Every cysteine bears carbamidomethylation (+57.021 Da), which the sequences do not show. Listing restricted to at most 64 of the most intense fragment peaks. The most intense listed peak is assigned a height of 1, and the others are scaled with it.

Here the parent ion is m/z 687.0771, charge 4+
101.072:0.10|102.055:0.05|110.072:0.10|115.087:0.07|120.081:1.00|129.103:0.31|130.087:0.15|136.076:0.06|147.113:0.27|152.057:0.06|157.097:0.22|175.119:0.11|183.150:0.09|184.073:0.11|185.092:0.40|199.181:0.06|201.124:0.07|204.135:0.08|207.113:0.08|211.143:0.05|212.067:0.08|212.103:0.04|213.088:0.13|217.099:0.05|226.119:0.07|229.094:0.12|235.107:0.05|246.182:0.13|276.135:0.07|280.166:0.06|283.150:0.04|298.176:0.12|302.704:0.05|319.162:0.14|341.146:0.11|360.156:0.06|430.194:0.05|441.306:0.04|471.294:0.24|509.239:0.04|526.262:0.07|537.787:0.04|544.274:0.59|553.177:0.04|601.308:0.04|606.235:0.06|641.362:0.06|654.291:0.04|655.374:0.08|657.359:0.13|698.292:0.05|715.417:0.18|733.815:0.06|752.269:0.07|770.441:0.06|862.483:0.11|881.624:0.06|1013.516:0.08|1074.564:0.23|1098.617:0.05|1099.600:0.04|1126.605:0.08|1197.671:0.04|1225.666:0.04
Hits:
1. RGS(+79.97)GDAQSKEDIAAFSFQLIPQDGK (0.99)
Calculated monoisotopic mass: 2744.2807 Da
Precursor mass error: -0.5 ppm
Share of listed intensity explained: 47%
Cleavages seen: 11 of 24
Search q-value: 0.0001
Protein match: SAM and PH domain-containing protein (ham-9, Q7S041)
Location: 764-788
Organism: Neurospora crassa
Measured neutral mass: 2744.279 Da
Peak labels:
- 101.072: immonium Q
- 102.055: immonium E
- 120.081: immonium F
- 129.103: y1-18
- 130.087: y1-17
- 147.113: y1
- 204.135: y2
- 283.150: b3-98
- 319.162: y3
- 341.146: PQD internal
- 430.194: y4-17
- 526.262: y5-18
- 544.274: y5
- 553.177: b5
- 606.235: b11^2+
- 654.291: b7-98
- 657.359: y6
- 698.292: b13^2+
- 733.815: b14^2+
- 752.269: b7
- 770.441: y7

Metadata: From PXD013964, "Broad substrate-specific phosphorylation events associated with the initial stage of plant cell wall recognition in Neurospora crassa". Sample species: Neurospora crassa. Experimental condition: strain: FGSC 2489; genotype: wild type; medium: Vogel's salts, pre-grown on 2% sucrose; treatment: D-xylose; dose: 2 mM; time: 2 minute; extract: IMAC phosphopeptide enrichment. Cleavage enzyme: trypsin. Instrument | Q Exactive.